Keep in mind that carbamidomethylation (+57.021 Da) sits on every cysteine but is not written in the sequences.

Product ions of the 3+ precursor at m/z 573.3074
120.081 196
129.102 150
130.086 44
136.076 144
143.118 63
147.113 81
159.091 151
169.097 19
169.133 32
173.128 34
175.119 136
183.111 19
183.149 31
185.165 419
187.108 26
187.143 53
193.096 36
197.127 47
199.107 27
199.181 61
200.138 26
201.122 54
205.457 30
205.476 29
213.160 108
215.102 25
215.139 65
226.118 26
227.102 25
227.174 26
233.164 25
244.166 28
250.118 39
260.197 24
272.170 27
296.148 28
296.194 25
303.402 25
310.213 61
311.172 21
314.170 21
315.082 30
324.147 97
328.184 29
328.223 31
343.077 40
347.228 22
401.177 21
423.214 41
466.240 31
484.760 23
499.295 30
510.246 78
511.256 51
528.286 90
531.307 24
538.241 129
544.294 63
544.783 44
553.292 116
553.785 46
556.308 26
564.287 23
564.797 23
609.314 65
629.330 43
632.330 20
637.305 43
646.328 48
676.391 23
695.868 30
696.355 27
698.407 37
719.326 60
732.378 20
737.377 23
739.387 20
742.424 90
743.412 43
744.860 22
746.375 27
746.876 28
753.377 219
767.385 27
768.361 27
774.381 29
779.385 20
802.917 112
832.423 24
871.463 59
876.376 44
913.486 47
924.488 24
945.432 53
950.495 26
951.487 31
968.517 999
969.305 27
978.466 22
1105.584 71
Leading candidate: IVDVWHPELTPQQR (near certain)
Mods: none; Molecular formula: C78H120N22O22; Error: +3.3 ppm; Intensity explained: 59%; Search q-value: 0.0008; Protein match: Aspartyl/asparaginyl beta-hydroxylase (ASPH, Q12797); Location: 739-752; Taxon: Homo sapiens; Specificity: one end was not made by the enzyme
Peak identities: {"159.09": "imm W", "175.12": "y1", "185.17": "a2", "187.11": "internal VD-CO", "187.14": "internal LT-CO", "197.13": "internal LT-H2O", "199.11": "internal TP", "213.16": "b2", "215.10": "internal VD", "215.14": "internal LT", "226.12": "internal PQ", "227.10": "internal PE", "296.15": "internal WH-CO", "314.17": "internal VDV", "324.15": "internal WH", "328.18": "b3", "423.21": "internal VWH", "484.76": "y8^2", "511.26": "y4-NH3", "528.29": "y4", "538.24": "internal DVWH", "544.29": "y9-H2O^2", "544.78": "y9-NH3^2", "553.29": "y9^2", "629.33": "y5", "646.33": "y10^2", "695.87": "y11^2", "732.38": "b6-H2O", "742.42": "y6", "744.86": "y12-NH3^2", "753.38": "y12^2", "802.92": "y13^2", "871.46": "y7", "950.50": "y8-H2O", "951.49": "y8-NH3", "968.52": "y8", "1105.58": "y9"}

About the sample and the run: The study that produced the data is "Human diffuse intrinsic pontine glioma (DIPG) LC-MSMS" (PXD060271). This one is from Homo sapiens. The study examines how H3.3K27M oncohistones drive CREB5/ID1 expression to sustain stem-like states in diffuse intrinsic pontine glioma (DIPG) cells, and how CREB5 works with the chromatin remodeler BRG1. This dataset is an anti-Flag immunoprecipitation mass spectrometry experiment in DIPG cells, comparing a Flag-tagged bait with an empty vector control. Sample details: material: cells; extract: anti-Flag immunoprecipitation. Proteolysis was carried out with trypsin. Spectra were recorded on Q Exactive HF using HCD fragmentation.